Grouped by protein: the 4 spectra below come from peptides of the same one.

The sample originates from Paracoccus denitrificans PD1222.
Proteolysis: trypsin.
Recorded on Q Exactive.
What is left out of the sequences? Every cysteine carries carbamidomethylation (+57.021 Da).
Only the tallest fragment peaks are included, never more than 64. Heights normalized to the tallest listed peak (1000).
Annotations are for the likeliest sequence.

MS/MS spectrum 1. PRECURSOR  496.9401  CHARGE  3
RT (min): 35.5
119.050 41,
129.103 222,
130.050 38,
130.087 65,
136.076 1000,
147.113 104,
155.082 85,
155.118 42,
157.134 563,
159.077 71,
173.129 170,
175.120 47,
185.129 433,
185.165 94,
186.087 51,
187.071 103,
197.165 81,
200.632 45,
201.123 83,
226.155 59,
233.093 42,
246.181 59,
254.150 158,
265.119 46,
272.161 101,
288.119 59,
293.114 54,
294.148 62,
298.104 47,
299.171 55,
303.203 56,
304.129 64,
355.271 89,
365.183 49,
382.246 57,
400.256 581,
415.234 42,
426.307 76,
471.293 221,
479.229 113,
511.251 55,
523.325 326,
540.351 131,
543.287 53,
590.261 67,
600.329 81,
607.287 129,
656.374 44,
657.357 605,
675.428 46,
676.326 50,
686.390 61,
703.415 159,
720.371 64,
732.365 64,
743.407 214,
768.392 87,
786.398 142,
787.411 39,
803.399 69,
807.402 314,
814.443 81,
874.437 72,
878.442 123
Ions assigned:
129.103	y1-H2O
130.087	y1-NH3
136.076	imm. Y
147.113	y1
155.082	PG internal
159.077	EG-CO internal
186.087	AN internal
187.071	EG internal
200.632	y4^2
246.181	y2
254.150	PGV internal
265.119	YE-CO internal
293.114	YE internal
299.171	LAN internal
303.203	y3
355.271	b3
382.246	y4-H2O
400.256	y4
426.307	b4
471.293	y5
523.325	b5-NH3
540.351	b5
657.357	y7
686.390	b6-NH3
703.415	b6
768.392	y8-H2O
786.398	y8
814.443	b7-H2O
Plausible peptides:
  KILANYEGEAPGVK (very strong, 99%)
Probably mixed in: LASLQNAM(ox)K (2+), giving b2 185.129, b3 272.161, y2 294.148, y3 365.183, y4 479.229, y5 607.287, y6 720.371, y7 807.402, y8 878.442

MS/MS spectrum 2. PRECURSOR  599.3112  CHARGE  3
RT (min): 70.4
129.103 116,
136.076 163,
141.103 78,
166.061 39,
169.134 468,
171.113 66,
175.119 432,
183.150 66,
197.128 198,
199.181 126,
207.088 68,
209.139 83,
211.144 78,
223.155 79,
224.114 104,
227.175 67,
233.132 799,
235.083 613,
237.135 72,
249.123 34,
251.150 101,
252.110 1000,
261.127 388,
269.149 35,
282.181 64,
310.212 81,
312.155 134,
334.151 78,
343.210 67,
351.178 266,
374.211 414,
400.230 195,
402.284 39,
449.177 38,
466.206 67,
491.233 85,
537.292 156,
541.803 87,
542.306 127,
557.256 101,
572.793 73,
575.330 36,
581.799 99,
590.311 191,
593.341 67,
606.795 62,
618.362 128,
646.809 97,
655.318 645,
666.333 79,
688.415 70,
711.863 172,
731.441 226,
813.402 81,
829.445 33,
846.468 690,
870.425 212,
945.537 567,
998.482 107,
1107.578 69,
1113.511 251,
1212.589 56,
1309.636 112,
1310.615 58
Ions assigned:
175.119	y1
197.128	b2-CH4SO
233.132	a2
261.127	b2
269.149	y5^2
310.212	b3-CH4SO
312.155	PVD internal
343.210	y3
374.211	b3
400.230	y4
491.233	y9-NH3^2
537.292	y5
557.256	y10^2
606.795	y11^2
646.809	y12-NH3^2
655.318	y12^2
666.333	y6
711.863	y13^2
813.402	y7
870.425	y8
998.482	y9
1113.511	y10
1212.589	y11
1309.636	y12
Plausible peptides:
  M(ox)IILPVDQGFEHGPAR (very strong, 99%)

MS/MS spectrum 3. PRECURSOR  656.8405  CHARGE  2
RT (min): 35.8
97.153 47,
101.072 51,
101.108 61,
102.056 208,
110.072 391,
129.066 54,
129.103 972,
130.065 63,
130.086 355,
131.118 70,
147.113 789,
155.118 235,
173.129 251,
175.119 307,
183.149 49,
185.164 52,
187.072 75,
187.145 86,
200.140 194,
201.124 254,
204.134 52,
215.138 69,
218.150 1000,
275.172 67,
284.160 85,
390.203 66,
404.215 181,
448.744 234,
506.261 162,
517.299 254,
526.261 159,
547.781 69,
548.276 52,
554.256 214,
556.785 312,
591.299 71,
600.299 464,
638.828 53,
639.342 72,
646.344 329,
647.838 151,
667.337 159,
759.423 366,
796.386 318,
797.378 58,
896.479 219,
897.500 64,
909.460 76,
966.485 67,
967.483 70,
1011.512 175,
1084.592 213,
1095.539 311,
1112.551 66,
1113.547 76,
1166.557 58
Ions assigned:
101.108	imm. K
102.056	imm. E
110.072	imm. H
129.103	y1-H2O
130.086	y1-NH3
147.113	y1
173.129	a2
187.072	GE internal
200.140	y2-H2O
201.124	b2
218.150	y2
284.160	b3-H2O
404.215	y4
448.744	y8^2
506.261	y9^2
517.299	y5
526.261	a5
547.781	y10-H2O^2
548.276	b10^2
554.256	b5
556.785	y10^2
591.299	y11-H2O^2
600.299	y11^2
639.342	a6
646.344	y6
647.838	p-H2O^2
667.337	b6
759.423	y7
796.386	b7
896.479	y8
909.460	b8
966.485	b9
967.483	b9+i
1011.512	y9
1095.539	b10
1112.551	y10
1113.547	y10+i
1166.557	b11
Plausible peptides:
  LSTDHLELGEAK (very strong, 99%)

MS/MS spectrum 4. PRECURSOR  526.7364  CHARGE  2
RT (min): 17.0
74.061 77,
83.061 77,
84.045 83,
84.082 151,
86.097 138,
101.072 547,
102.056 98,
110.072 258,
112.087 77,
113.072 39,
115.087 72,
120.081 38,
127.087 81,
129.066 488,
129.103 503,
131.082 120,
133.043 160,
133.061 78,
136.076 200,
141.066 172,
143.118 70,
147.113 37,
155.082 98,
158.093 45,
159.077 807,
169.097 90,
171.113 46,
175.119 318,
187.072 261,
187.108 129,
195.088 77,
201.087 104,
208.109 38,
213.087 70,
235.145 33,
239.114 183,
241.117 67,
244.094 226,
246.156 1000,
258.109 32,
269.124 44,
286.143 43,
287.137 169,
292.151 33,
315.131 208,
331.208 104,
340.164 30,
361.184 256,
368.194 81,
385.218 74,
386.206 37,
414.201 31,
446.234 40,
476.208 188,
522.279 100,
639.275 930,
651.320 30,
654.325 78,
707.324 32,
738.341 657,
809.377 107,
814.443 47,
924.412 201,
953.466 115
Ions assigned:
101.072	a2
112.087	imm. R-NH3
129.066	b2
136.076	imm. Y
143.118	AV-CO internal
158.093	y1-NH3
159.077	AD-CO internal
171.113	AV internal
175.119	y1
187.072	AD internal
244.094	b3
246.156	y2
258.109	ADA internal
287.137	a4
315.131	b4
361.184	y3
386.206	a5
414.201	b5
476.208	y4
639.275	y5
738.341	y6
809.377	y7
924.412	y8
Plausible peptides:
  GADAVYDDAR (very strong, 99%)

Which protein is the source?
fructose-bisphosphate aldolase (Pden_1920, A1B3C0).

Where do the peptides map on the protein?
KILANYEGEAPGVK (9-22), MIILPVDQGFEHGPAR (40-55), LSTDHLELGEAK (210-221), GADAVYDDAR (261-270).

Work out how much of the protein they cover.
In residues: 52 of 309, or 17%.